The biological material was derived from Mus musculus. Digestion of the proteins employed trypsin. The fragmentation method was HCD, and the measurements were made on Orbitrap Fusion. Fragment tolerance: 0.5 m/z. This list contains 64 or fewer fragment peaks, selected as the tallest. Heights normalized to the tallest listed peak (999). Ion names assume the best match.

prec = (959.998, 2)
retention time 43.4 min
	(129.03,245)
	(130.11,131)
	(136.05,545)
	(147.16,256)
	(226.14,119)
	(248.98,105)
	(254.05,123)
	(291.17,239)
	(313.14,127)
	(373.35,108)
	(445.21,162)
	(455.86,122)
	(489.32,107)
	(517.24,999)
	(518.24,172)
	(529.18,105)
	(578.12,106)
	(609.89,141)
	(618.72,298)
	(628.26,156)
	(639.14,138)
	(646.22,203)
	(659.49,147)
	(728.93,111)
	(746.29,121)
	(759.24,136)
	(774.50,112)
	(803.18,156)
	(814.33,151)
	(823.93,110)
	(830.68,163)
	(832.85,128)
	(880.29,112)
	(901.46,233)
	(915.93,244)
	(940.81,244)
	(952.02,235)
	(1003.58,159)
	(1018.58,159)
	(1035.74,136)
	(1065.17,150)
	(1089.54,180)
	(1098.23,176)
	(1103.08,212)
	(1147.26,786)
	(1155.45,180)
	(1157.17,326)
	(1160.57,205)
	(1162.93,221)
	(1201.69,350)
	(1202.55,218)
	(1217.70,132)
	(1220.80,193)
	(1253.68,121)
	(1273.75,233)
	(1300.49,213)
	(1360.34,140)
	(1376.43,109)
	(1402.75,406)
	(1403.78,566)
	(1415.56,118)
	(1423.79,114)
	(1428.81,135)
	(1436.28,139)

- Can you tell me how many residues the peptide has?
  Residue count: 18.

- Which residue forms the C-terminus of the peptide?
  Residue: lysine (K).

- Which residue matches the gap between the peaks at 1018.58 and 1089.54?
  A difference of 70.96 is observed; it matches alanine (A), residue mass 71.04.

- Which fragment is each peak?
  y1 147.16; y3 291.17; y5 517.24; y6 646.22; y7 759.24; y9 901.46; b9 1018.58; b10 1089.54; b11 1160.57; b12 1273.75; b13 1402.75; y1-H2O 129.03; y6-H2O 628.26; y5+i 518.24

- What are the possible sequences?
  VREAQSFISAAIEPESGK [near certain, 99%]

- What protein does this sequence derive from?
  Splicing regulatory glutamine/lysine-rich protein 1 (Srek1, Q8BZX4), residues 169 to 186.